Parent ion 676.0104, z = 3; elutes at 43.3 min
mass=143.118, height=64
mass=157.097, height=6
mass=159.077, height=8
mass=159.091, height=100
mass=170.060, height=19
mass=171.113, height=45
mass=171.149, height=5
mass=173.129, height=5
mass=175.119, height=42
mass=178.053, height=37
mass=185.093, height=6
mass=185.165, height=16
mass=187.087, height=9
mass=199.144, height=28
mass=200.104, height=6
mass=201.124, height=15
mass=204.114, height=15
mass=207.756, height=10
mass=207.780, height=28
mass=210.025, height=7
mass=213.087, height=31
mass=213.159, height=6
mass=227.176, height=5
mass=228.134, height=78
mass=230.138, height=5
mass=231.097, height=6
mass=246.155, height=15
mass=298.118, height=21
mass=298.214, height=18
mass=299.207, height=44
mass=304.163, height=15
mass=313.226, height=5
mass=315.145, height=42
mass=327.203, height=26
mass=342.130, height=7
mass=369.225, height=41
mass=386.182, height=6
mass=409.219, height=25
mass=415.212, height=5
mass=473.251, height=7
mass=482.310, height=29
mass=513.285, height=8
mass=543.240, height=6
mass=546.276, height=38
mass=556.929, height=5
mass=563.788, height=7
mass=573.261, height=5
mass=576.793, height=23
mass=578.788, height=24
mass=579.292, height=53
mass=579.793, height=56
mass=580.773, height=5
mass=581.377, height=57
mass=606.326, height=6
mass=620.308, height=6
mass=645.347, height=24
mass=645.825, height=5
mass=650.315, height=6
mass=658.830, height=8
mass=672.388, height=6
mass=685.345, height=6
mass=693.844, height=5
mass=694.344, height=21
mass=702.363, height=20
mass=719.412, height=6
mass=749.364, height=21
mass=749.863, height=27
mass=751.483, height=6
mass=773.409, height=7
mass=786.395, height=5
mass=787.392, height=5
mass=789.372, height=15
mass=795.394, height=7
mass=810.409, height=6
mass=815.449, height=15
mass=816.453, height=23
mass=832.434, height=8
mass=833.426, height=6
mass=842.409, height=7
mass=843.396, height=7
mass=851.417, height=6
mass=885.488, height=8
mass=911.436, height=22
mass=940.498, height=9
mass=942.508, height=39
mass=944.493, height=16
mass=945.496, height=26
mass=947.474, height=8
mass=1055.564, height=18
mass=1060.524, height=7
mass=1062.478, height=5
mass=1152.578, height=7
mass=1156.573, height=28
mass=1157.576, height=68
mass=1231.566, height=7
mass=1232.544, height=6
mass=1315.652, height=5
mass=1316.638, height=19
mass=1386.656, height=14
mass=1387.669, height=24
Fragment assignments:
y1 +R: 175.12
y2 +A: 246.16
y3 +Y: 409.22
y4 +H: 546.28
y5 +V: 645.35
y7 +GL: 815.45
y8 +E: 944.49
y10 +PD: 1156.57
y10 2+: 578.79
b2 +AV: 171.11
b3 +G: 228.13
b4 +V: 327.20
b5 +W: 513.29
y11-H2O 2+: 620.31
a2: 143.12
a4: 299.21
int. PDE: 342.13
int. WQA: 386.18
immonium W: 159.09
Assignment: AVGVWQAGTPDEGLVHYAR (0.98)
Elemental formula: C91H136N26O27
Cleavages seen: 12 of 18
Taxon: Amycolatopsis mediterranei
Observed mass: 2025.009 Da

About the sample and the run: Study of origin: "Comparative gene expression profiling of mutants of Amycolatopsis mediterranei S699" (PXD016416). Organism of origin: Amycolatopsis mediterranei S699. Experimental condition: material: cells. Digestion protease: trypsin. Tandem mass spectra were obtained on Q Exactive.